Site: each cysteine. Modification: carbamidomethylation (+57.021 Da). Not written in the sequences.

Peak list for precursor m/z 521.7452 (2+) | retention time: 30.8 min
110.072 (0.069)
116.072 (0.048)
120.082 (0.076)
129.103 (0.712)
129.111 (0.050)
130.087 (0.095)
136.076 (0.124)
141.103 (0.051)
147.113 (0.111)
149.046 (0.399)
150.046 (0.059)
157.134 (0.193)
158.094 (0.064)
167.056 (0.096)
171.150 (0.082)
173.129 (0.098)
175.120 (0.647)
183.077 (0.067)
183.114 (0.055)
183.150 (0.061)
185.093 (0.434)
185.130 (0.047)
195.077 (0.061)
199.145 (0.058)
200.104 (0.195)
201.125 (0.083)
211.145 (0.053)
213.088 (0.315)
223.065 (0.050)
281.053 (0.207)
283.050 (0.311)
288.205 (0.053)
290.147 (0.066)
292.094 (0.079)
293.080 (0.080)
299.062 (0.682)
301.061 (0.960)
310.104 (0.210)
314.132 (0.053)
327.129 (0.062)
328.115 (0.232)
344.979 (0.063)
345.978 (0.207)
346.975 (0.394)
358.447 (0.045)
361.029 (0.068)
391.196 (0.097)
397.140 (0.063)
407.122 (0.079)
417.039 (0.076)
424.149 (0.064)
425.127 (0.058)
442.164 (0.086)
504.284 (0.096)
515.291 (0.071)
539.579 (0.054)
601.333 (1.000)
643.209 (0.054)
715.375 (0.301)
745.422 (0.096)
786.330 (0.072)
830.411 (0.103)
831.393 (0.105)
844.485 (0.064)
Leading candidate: DPDNPLTDR (prob. 99%)
Mods: none
Chemical formula: C42H67N13O18
Mass error: +3.0 ppm
Bonds covered: 7 of 8
Order taken from the database: D1-P2
Peak identities: y1+ (175.120) | y2+ (290.147) | y3+ (391.196) | y4+ (504.284) | y5+ (601.333) | y6+ (715.375) | y7+ (830.411) | b2+ (213.088) | b3+ (328.115) | b4+ (442.164) | y1-NH3+ (158.094) | b2-H2O+ (195.077) | b3-H2O+ (310.104) | b4-H2O+ (424.149) | b4-NH3+ (425.127) | a2+ (185.093) | int PDN (327.129)

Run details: The sample originates from Homo sapiens. Note that fragmentation was by HCD.